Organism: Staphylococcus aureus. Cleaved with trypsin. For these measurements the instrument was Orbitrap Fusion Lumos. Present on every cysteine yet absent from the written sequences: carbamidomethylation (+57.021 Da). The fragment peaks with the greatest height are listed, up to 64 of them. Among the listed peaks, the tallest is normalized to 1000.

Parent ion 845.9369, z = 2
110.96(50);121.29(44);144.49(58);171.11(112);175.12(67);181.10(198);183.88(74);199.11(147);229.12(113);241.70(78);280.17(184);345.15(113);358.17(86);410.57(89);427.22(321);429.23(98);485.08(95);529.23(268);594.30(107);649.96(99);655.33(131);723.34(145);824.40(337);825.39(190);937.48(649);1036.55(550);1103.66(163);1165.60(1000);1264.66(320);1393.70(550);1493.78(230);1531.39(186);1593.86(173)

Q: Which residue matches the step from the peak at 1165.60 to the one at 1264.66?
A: The two peaks differ by 99.06; this matches valine (V), residue mass 99.07.

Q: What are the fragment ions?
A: 171.11 a2, 175.12 y1, 181.10 b2-H2O, 199.11 b2, 229.12 int(VE), 280.17 b3-H2O, 427.22 b4, 429.23 int(TVEV), 594.30 y6, 655.33 b6, 723.34 y7, 824.40 y8, 937.48 y9, 1036.55 y10, 1165.60 y11, 1264.66 y12, 1393.70 y13

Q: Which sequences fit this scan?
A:
1) PTVEVEVLTESGAFGR | 99%

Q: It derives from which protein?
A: Enolase (eno, O69174), residues 19 to 34 (shared; other genes: 1).

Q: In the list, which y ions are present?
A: y1, y6, y7, y8, y9, y10, y11, y12 and y13.

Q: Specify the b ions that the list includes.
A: b2, b4 and b6.